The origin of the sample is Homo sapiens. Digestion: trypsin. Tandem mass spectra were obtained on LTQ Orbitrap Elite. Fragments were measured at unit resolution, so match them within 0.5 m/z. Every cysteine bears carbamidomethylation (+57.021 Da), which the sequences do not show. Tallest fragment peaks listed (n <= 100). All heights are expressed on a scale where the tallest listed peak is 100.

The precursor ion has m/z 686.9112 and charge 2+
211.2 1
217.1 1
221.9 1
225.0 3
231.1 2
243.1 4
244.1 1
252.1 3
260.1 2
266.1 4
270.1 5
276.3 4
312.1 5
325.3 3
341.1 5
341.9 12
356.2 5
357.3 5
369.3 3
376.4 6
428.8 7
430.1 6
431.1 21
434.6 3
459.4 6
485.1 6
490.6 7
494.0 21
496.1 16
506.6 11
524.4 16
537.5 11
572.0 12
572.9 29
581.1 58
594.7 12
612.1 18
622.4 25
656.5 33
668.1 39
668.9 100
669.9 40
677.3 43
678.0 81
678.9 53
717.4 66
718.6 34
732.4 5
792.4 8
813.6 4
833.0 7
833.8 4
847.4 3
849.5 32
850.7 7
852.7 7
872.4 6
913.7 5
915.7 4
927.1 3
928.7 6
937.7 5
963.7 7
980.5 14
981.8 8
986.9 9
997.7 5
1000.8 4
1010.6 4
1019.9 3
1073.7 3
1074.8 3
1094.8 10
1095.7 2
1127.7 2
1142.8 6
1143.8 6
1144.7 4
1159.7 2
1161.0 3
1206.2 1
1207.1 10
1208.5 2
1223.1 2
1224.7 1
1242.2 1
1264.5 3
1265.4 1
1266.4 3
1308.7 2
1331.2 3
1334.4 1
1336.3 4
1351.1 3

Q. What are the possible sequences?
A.
* LVSSHK(+4)PVQNQK(+4) 0.99

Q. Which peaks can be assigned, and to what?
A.
mz,ion
678.0,precursor-18^2
717.4,y6
581.1,y10^2
656.5,b6
849.5,y7
494.0,y8^2
612.1,b11^2
524.4,b5
496.1,a5
980.5,b9
572.0,y10-18^2
537.5,y9^2
1094.8,b10
852.7,b8
850.7,y7+i
1142.8,y10-18
1143.8,y10-18+i
369.3,b4-18
1073.7,y9
1095.7,b10+i

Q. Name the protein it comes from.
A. Aurora kinase A (AURKA, O14965), residues 64 to 75.

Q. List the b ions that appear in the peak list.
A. b5, b6, b8, b9, b10 and b11.

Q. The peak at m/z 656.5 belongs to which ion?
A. Assignment for m/z 656.5: b6, i.e. the first 6 residues (LVSSHK), charge 1+.

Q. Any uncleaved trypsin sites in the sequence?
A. Count: 0.